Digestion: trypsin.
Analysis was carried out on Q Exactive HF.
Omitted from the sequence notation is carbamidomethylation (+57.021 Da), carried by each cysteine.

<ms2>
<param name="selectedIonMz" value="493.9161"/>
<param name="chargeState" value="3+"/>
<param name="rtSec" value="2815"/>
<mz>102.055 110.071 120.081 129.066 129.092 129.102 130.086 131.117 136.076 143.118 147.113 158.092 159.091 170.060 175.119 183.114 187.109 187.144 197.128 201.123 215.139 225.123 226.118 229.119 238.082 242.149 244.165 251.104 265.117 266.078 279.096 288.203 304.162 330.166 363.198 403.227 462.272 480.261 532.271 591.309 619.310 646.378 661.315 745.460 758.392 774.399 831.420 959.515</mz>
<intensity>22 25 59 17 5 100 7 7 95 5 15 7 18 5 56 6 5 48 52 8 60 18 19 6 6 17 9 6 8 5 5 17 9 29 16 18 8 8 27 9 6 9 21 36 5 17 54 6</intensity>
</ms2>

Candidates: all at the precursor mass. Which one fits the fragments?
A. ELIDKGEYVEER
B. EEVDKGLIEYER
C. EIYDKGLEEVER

Which one? C, EIYDKGLEEVER.

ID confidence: secure
Fragment matches:
m/z 175.119: y1
m/z 304.162: y2
m/z 403.227: y3
m/z 532.271: y4
m/z 661.315: y5
m/z 774.399: y6
m/z 831.420: y7
m/z 959.515: y8
m/z 480.261: y8++
m/z 619.310: y10++
m/z 158.092: y1-NH3
m/z 225.123: b2-H2O
m/z 102.055: a1
m/z 215.139: a2
m/z 201.123: int(EV-CO)
m/z 229.119: int(EV)
m/z 251.104: int(YD-CO)
m/z 279.096: int(YD)
m/z 136.076: imm. Y